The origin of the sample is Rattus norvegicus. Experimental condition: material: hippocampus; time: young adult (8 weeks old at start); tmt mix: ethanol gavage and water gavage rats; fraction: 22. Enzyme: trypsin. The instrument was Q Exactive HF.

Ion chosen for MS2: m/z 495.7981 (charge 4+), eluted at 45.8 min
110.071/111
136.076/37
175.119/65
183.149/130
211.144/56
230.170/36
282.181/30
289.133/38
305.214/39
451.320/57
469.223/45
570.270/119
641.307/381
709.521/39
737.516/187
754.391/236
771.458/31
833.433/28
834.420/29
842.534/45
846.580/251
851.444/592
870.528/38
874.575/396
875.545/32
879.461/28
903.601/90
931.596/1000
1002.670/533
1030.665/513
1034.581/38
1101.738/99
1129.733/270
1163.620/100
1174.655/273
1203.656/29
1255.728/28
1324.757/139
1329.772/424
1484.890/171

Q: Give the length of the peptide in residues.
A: It has 12 residues.

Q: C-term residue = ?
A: Arginine, i.e. R.

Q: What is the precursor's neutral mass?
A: Using (m/z − 1.00728) × 4, the mass is 1979.163 Da.

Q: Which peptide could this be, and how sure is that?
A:
1) [+304.2071]-K[+304.2071]HGVVPLATYMR - 0.99

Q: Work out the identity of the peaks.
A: y1 = 175.119, y3 = 469.223, y4 = 570.270, y5 = 641.307, y6 = 754.391, y7 = 851.444, b1 = 737.516, b2 = 874.575, b3 = 931.596, b4 = 1030.665, b5 = 1129.733, y2-NH3 = 289.133, y7-H2O = 833.433, y7-NH3 = 834.420, a1 = 709.521, a2 = 846.580, a3 = 903.601, a4 = 1002.670, a5 = 1101.738, int(PL-CO) = 183.149, int(PL) = 211.144, int(PLA) = 282.181, immonium H = 110.071, immonium Y = 136.076, whole tag = 305.214

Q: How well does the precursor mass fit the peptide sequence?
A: Since the calculated m/z is 495.7982, the error works out to -0.1 ppm.

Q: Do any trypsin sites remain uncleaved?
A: 1 missed, following K1.